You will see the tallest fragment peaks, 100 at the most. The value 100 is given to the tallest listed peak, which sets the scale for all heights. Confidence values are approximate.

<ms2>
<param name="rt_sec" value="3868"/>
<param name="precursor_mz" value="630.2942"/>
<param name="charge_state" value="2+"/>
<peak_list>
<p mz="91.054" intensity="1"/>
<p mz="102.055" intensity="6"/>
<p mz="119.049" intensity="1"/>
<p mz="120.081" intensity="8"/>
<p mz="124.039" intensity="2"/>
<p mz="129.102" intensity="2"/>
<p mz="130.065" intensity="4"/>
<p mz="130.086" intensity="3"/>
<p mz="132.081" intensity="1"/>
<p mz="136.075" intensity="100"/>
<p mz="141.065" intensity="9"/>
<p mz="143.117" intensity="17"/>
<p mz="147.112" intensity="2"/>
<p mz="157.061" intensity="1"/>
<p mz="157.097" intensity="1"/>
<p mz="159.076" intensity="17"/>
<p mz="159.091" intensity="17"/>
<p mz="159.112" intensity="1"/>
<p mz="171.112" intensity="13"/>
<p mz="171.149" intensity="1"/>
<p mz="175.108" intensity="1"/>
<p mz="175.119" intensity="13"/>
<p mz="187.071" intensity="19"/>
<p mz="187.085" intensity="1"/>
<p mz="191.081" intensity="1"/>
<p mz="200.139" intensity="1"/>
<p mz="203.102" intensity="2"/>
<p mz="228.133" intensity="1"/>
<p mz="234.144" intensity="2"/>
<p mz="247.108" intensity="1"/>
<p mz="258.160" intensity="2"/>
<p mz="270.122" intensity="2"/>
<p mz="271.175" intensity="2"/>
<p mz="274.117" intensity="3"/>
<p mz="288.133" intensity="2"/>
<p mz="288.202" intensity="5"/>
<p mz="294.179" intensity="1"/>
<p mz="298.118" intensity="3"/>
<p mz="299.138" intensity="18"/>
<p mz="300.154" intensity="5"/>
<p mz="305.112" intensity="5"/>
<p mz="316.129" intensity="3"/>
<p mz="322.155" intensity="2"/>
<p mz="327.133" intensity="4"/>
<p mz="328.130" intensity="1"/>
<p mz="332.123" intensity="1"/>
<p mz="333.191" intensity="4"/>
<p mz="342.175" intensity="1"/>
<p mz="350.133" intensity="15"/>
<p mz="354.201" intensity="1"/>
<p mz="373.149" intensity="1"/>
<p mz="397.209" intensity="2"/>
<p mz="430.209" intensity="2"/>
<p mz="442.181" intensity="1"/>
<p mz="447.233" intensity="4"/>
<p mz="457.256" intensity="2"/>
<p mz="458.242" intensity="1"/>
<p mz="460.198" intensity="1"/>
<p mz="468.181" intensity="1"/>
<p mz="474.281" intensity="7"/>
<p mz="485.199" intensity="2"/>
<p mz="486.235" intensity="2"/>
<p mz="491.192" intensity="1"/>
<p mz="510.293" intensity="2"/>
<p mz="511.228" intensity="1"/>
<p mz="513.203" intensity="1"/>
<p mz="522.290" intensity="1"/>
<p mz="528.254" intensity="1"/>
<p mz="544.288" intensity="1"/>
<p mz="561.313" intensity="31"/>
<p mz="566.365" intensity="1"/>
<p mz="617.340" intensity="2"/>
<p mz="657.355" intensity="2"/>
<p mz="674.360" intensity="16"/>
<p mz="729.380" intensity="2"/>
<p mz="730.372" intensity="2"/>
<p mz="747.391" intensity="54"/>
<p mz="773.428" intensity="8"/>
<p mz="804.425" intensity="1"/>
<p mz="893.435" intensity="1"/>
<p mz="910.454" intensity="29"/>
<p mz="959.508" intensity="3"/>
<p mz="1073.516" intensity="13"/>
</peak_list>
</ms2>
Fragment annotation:
mz,ion
102.06,a1
136.08,Imm-Y
159.08,a2
159.09,Imm-W
175.12,y1
187.07,b2
271.18,y2-NH3
274.12,int WS
288.20,y2
299.14,int YY-CO
327.13,int YY
332.12,b3-H2O
350.13,b3
457.26,y3-NH3
460.20,int WSW
474.28,y3
528.25,y7-H2O^2+
544.29,y4-NH3
561.31,y4
729.38,y5-H2O
730.37,y5-NH3
747.39,y5
893.44,y6-NH3
910.45,y6
1073.52,y7
Peptide candidates:
* [+42.0106]-SGYYWSWIR (prob. 0.99)
Mods: acetylation on the N-terminus | Elemental formula: C62H78N14O15 | Monoisotopic mass: 1258.5771 Da | Error: -2.6 ppm | Intensity explained: 69% | Backbone bonds with an ion: 7 of 8 | From protein: Immunoglobulin heavy variable 4-34 (IGHV4-34, P06331)

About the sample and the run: Sample: Homo sapiens. Experimental condition: material: serum antibodies; clinical group: pemphigus; extract: desmoglein affinity-purified (bound) fraction; method: LC-MS/MS, Q Exactive Plus. Fragmentation type: HCD.